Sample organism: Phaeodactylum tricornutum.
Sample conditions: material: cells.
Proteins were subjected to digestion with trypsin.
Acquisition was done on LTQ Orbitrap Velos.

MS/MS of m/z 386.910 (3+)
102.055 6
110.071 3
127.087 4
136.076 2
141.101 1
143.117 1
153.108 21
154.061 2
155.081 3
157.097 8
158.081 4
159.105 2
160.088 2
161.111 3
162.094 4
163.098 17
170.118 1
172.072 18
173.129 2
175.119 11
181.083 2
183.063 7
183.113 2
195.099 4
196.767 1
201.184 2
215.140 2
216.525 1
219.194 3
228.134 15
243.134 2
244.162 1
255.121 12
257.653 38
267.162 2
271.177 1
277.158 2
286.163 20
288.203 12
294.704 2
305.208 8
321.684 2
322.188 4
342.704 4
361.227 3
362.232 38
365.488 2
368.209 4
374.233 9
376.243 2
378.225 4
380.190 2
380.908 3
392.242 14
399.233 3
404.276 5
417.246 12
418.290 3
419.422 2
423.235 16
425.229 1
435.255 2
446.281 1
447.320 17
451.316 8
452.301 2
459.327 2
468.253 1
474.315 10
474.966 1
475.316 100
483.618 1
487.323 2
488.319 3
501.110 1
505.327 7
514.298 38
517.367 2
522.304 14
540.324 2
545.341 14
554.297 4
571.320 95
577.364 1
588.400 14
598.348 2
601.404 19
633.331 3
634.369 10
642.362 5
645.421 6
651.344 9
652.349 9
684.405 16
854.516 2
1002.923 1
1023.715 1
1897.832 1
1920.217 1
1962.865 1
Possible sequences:
1) [+304.2054]-GLLGPEIR | secure
Modified residues: an iTRAQ 8-plex tag on the N-terminus
Theoretical neutral mass: 1157.7075 Da
Share of listed intensity explained: 55%
Cleavages seen: 7 of 7
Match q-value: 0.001
Protein: Acid phosphatase (PHATRDRAFT_42763, B7FPG4)
Location: 269-276
Organism: Phaeodactylum tricornutum
Residues the ladder does not order: none
What each peak is: Imm-E (102.055); internal GP-CO (127.087); internal GP (155.081); y1 (175.119); internal EI-CO (215.140); internal EI (243.134); y4++ (257.653); y2-NH3 (271.177); y5-H2O++ (277.158); y5++ (286.163); y2 (288.203); y6++ (342.704); b1 (362.232); p-H2O+++ (380.908); y3-H2O (399.233); y3 (417.246); a2 (447.320); b2 (475.316); y4 (514.298); y5-NH3 (554.297); y5 (571.320); b3 (588.400); b4 (645.421); y6 (684.405)